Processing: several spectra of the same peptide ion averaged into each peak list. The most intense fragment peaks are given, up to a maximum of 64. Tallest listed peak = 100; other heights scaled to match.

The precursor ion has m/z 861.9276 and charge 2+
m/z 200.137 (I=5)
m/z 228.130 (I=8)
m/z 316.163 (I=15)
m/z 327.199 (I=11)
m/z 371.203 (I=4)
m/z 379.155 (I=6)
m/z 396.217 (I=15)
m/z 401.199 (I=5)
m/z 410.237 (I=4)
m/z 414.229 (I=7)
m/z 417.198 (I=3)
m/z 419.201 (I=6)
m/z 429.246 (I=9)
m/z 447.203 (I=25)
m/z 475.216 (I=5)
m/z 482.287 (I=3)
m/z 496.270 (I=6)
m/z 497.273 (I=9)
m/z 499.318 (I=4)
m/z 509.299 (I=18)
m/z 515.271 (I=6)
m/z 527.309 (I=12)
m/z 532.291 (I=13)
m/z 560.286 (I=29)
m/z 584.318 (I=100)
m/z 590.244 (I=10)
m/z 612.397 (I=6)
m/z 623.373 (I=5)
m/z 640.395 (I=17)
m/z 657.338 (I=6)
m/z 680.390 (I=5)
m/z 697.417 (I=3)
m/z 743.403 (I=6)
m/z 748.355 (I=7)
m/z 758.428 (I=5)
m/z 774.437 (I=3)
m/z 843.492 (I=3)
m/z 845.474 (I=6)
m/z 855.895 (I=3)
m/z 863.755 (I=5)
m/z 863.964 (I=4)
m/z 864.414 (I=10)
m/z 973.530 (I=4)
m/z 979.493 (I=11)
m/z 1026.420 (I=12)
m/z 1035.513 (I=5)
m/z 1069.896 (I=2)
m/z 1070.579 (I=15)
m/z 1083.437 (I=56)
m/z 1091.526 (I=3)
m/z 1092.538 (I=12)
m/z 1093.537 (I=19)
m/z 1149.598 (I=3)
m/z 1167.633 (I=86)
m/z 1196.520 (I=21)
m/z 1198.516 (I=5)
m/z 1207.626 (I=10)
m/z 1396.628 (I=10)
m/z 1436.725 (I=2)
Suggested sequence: NLVSLLGYC(+57.02)LDGNER (almost certain)
PTMs: carbamidomethylation on C9
Molecular formula: C73H119N21O25S
Calculated monoisotopic mass: 1721.8407 Da
Share of listed intensity explained: 33%
Order not shown by the fragments: N1-L2, Y8-L10, G12-R15
Peak annotations: 200.14 -> a2, 228.13 -> b2, 327.20 -> b3, 396.22 -> b4-H2O, 414.23 -> b4, 475.22 -> y4, 499.32 -> a5, 509.30 -> b5-H2O, 527.31 -> b5, 590.24 -> y5, 612.40 -> a6, 623.37 -> b6-NH3, 640.40 -> b6, 680.39 -> b7-NH3, 697.42 -> b7, 748.36 -> y13(2+), 1026.42 -> y8, 1083.44 -> y9, 1196.52 -> y10, 1396.63 -> y12

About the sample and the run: This sample is of Zea mays origin. Fragment ions were generated by CID.